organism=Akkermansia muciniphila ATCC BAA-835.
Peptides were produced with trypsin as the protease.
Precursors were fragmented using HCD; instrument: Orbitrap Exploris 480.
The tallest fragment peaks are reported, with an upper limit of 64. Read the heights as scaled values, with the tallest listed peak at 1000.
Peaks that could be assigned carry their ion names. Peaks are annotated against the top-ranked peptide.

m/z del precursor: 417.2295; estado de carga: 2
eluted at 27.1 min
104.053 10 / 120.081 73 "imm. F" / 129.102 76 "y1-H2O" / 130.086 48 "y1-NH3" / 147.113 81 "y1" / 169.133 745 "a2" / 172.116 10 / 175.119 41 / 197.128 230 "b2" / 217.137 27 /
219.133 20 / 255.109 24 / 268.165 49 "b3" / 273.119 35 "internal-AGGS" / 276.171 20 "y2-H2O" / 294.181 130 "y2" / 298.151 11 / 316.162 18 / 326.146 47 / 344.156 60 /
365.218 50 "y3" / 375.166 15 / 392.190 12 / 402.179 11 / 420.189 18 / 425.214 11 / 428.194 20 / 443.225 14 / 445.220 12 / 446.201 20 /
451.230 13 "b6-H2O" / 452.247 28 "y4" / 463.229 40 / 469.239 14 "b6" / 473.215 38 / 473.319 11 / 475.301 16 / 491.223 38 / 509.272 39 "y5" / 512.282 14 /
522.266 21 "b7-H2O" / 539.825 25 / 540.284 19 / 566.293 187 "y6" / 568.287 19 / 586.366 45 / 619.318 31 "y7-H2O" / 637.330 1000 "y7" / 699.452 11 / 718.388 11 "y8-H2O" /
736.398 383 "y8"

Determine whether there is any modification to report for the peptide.
None to report.

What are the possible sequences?
PVAGGSAFK
Probability correct: 99%

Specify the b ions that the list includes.
b2, b3 and b6.